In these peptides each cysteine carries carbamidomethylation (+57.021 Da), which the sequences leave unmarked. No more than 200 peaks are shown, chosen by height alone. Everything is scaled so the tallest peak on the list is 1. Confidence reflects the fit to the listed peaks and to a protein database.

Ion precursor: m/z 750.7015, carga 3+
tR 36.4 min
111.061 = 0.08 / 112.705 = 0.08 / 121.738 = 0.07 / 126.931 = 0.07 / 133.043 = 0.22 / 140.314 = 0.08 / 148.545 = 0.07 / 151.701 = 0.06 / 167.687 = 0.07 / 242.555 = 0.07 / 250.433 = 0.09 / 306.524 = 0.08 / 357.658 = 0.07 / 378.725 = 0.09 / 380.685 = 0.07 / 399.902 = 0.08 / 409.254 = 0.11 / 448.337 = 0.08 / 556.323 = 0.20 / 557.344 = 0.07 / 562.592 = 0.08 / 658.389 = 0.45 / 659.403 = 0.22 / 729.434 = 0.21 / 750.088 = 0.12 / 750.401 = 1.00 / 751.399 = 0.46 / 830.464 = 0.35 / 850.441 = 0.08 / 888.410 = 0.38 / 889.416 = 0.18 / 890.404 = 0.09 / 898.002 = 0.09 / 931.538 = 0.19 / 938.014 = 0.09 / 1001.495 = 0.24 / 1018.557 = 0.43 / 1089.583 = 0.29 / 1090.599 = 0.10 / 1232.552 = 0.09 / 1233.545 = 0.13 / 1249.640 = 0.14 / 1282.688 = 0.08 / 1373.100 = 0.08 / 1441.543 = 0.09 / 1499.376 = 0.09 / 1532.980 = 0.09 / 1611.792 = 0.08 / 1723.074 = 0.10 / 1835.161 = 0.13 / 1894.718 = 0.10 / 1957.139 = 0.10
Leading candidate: SRGGVVCGDLCASTTAPVVSTR, 0.90
Modified residues: only the fixed ones
Molecular formula: C90H156N30O33S2
Calculated mass: 2249.0893 Da
From protein: Keratin, type II cuticular Hb6 (KRT86, O43790)
Protein positions: 431-452
Neutral mass: 2249.083 Da
Residues whose order the peaks leave open: S1-V6, C7-D9, P17-R22
What each peak is:
| m/z | ion |
|---|---|
| 133.043 | imm C(cam) |
| 556.323 | b_6 |
| 658.389 | y_6 |
| 729.434 | y_7 |
| 830.464 | y_8 |
| 888.410 | b_9 |
| 889.416 | b_9 M+1 |
| 931.538 | y_9 |
| 1001.495 | b_10 |
| 1018.557 | y_10 |
| 1089.583 | y_11 |
| 1232.552 | b_12 |
| 1233.545 | b_12 M+1 |
| 1249.640 | y_12 |

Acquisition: Organism: Homo sapiens. The experiment used HCD for fragmentation.